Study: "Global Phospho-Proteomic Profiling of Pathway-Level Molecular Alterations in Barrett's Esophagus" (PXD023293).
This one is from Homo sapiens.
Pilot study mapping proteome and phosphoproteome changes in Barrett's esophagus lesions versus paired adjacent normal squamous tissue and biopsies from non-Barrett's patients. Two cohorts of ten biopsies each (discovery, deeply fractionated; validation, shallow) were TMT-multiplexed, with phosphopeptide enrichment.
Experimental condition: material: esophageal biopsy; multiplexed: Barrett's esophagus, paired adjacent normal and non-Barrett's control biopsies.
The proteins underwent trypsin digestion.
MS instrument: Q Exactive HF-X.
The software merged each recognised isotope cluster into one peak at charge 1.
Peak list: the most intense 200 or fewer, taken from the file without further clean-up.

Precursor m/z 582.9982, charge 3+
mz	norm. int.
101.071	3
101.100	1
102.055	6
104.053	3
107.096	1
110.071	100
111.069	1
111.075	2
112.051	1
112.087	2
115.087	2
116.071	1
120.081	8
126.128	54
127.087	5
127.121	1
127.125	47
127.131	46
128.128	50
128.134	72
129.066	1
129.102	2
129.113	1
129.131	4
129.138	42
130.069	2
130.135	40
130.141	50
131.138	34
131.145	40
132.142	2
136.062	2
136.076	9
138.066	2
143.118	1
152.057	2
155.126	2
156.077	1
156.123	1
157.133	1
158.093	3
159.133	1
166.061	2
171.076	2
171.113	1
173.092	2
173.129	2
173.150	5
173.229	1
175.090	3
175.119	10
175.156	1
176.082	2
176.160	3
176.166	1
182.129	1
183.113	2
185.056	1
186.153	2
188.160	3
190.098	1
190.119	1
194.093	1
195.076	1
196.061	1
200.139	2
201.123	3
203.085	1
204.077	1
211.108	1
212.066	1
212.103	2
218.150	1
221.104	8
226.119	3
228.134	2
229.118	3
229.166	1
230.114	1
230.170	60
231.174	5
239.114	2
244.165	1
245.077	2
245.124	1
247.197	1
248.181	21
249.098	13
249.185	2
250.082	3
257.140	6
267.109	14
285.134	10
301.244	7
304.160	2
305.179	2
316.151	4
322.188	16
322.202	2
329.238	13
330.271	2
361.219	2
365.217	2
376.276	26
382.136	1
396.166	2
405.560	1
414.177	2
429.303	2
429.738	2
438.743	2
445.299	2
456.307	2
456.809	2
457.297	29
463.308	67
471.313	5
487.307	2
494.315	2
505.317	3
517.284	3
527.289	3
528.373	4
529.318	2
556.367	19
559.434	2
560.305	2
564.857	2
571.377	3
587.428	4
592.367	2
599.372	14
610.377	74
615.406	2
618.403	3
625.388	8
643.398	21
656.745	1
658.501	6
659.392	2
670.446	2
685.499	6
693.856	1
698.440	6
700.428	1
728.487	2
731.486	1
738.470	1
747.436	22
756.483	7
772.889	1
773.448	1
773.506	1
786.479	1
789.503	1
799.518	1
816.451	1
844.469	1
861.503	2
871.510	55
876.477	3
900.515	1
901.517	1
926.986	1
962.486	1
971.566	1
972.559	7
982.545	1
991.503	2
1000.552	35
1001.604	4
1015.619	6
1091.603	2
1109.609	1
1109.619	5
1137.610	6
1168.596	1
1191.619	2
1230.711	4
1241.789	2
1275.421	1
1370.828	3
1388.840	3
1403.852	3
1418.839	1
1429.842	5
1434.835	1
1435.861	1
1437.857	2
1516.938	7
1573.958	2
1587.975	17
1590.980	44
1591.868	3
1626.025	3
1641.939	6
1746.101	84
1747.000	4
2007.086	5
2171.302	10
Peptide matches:
1) (tmt)-VQVSLDEHFSK(tmt): confident, 99%
Modified residues: a TMT 6/10/11-plex tag on the N-terminus and a TMT 6/10/11-plex tag on K11
Molecular formula: C73[13C]8H129N17[15N]2O23
Mass error: +0.6 ppm
Explained intensity: 71%
Cleavages seen: 10 of 10
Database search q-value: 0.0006
Residues the ladder does not order: none
What each peak is: 110.071 [Imm-H], 610.377 [y3], 128.134 [tag reporter], 463.308 [y2], 230.170 [whole tag], 871.510 [b6], 126.128 [tag reporter], 130.141 [tag reporter], 128.128 [tag reporter], 127.125 [tag reporter], 127.131 [tag reporter], 129.138 [tag reporter], 131.145 [tag reporter], 130.135 [tag reporter], 1000.552 [b7], 131.138 [tag reporter], 457.297 [b2], 376.276 [y1], 747.436 [y4], 643.398 [b4], 556.367 [b3], 267.109 [internal-EH], 249.098 [internal-EH-H2O], 329.238 [b1], 285.134 [internal-HF], 120.081 [Imm-F], 625.388 [b4-H2O], 972.559 [a7], 756.483 [b5], 301.244 [a1], 1137.610 [b8], 102.055 [Imm-E], 257.140 [internal-HF-CO], 1109.619 [a8], 231.174 [whole tag 13C], 528.373 [a3], 316.151 [internal-SLD], 129.131 [tag reporter], 201.123 [internal-SL], 876.477 [y5], 101.071 [Imm-Q], 229.118 [internal-LD], 245.077 [internal-DE], 429.738 [y5-H2O(2+)], 991.503 [y6], 560.305 [b8-H2O(2+)], 592.367 [y3-H2O], 396.166 [internal-EHF-H2O], 414.177 [internal-EHF], 200.139 [internal-QV-CO], 173.129 [internal-SL-CO], 228.134 [internal-QV], 111.075 [Imm-H 13C], 1191.619 [y8], 438.743 [y5(2+)], 445.299 [y2-H2O], 132.142 [tag reporter 13C], 239.114 [internal-EH-CO], 728.487 [a5], 615.406 [a4], 365.217 [y4-H2O(2+)], 429.303 [a2], 183.113 [internal-SL-H2O], 738.470 [b5-H2O], 382.136 [internal-DEH], 982.545 [b7-H2O], 127.121 [tag reporter]